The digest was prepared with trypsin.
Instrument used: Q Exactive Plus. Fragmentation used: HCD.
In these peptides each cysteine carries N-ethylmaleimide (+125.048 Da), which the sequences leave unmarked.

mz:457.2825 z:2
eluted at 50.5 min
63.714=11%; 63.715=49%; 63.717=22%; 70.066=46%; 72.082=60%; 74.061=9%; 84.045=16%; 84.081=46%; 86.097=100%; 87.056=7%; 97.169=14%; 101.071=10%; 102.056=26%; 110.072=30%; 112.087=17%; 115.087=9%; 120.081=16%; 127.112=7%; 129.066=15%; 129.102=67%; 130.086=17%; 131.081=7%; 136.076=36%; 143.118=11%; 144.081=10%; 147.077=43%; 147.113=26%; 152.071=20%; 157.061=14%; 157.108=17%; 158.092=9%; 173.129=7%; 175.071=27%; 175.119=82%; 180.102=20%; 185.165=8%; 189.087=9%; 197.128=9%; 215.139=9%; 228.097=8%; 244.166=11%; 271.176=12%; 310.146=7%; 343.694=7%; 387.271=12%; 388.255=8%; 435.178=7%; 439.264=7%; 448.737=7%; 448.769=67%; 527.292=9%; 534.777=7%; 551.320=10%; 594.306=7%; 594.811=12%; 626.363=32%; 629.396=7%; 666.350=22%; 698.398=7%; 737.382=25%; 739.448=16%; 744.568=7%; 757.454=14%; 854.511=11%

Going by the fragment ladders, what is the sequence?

The neutral mass calculated from the precursor m/z 457.2825 and charge 2+ is 912.550 Da.

The y series goes from the C-terminus, and its starting value is water plus a proton (19.018):
y1 175.119: +156.101 = R
y3 387.271: +212.152 = a gap consistent with L/I + V
y5 629.396: +242.125 = a gap consistent with E + L/I, or K + N
y6 757.454: +128.058 = Q
Remainder from the last y ion to MH+: 156.10 = R

Starting from a proton (1.007), the b series reads from the N-terminus:
b ion 527.292: +526.285 = an unassigned stretch
b ion 626.363: +99.071 = V
b ion 739.448: +113.085 = L/I
From the end of the b ladder to the whole peptide (MH+, less water): 156.10 = R

Reading, N- to C-terminus: RQ[gap 242.125]VLR (unresolved stretches are given as masses). Each L may be isoleucine.

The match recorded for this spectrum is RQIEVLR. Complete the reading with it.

IE accounts for the 242.125 gap (calc. 242.127).
Peptide mass: 912.550 Da (calculated).

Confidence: 95%
Explained peaks:
Imm-V 72.082
Imm-E-H2O 84.045
Imm-L/I 86.097
Imm-Q 101.071
Imm-E 102.056
Imm-R-NH3 112.087
y1-H2O 157.108
y1-NH3 158.092
y1 175.119
y2-NH3 271.176
y3 387.271
prec-NH3^2 448.769
b4 527.292
b5 626.363
y5 629.396
b6 739.448
y6 757.454
Apparently also in the isolation window: SSADYAGLK [z=2] - y1 147.113, b2 175.071, y4 388.255, y5 551.320, y6 666.350, y7 737.382